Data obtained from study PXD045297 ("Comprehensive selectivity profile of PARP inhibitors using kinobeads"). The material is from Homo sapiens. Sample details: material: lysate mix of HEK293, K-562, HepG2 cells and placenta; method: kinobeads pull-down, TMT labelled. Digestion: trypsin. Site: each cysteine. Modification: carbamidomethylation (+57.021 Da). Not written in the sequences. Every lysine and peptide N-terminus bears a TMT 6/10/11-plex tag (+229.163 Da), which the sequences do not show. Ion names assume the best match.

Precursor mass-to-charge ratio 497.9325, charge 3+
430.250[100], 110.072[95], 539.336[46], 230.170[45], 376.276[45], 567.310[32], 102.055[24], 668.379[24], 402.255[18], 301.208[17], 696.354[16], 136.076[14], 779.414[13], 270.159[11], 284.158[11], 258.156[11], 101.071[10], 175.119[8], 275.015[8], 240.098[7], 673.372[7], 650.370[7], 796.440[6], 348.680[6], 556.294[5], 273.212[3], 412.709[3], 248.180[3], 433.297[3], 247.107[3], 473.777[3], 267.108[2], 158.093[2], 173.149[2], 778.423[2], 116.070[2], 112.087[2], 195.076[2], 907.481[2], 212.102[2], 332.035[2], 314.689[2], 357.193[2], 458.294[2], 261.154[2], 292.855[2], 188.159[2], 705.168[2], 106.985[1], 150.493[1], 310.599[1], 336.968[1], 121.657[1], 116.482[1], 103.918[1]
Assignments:
376.276: y1
539.336: y2
668.379: y3
796.440: y4
301.208: b1
430.250: b2
567.310: b3
284.158: b3²⁺
696.354: b4
348.680: b4²⁺
412.709: b5²⁺
650.370: y3-H2O
778.423: y4-H2O
779.414: y4-NH3
273.212: a1
402.255: a2
267.108: int. EH
101.071: immonium Q
102.055: immonium E
110.072: immonium H
136.076: immonium Y
230.170: cleaved tag
Peptide candidates:
  AEHEQEYK (99%)
PTMs: only the fixed ones; Precursor error: -1.0 ppm; Matched intensity: 84%; Bonds covered: 7 of 7; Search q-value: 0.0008; Species: Homo sapiens; Residues whose order the peaks leave open: none